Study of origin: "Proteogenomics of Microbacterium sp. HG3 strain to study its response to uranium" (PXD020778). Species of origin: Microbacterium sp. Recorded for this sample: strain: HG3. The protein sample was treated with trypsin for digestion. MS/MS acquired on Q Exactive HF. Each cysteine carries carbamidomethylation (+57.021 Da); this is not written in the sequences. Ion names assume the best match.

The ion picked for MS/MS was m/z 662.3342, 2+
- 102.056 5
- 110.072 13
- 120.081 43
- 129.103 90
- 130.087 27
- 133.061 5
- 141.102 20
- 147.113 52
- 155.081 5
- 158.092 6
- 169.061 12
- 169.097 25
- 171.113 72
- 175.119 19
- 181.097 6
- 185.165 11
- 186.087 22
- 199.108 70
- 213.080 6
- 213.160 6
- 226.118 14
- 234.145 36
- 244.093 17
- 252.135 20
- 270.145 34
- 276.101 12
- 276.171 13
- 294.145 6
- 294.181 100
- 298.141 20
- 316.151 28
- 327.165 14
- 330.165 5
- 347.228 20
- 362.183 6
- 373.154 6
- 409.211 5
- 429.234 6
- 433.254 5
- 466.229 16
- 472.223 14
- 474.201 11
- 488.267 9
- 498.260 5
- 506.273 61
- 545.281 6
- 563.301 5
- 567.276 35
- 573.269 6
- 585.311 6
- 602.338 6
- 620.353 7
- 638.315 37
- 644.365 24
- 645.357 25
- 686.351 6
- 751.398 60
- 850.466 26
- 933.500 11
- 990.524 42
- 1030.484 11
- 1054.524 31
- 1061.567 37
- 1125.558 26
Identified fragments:
y1 +K: 147.113
y2 +F: 294.181
y3 +D: 409.211
y4 +G: 466.229
y5 +T: 567.276
y6 +A: 638.315
y7 +L: 751.398
y8 +V: 850.466
y10 +GM[Oxidation]: 1054.524
y11 +A: 1125.558
b2 +TP: 199.108
b3 +A: 270.145
b4 +G: 327.165
b5 +M[Oxidation]: 474.201
b6 +V: 573.269
b7 +L: 686.351
b11: 1030.484
y1-H2O: 129.103
y1-NH3: 130.087
y2-H2O: 276.171
y9-CH4SO: 933.500
y10-CH4SO: 990.524
y11-CH4SO: 1061.567
b2-H2O: 181.097
b3-H2O: 252.135
a2: 171.113
int(PA-CO): 141.102
int(PA): 169.097
int(VL-CO): 185.165
int(VL): 213.160
int(PAG): 226.118
int(AGM[Oxidation]): 276.101
int(PAGM[Oxidation]): 373.154
int(PAGM[Oxidation]V): 472.223
immonium F: 120.081
Proposed sequence: TPAGM[Oxidation]VLATGDFK - confident, 99%
Precursor mass error: -0.1 ppm; Share of listed intensity explained: 72%; Cleavages seen: 11 of 12; Neutral mass: 1322.654 Da; Order taken from the database: T1-P2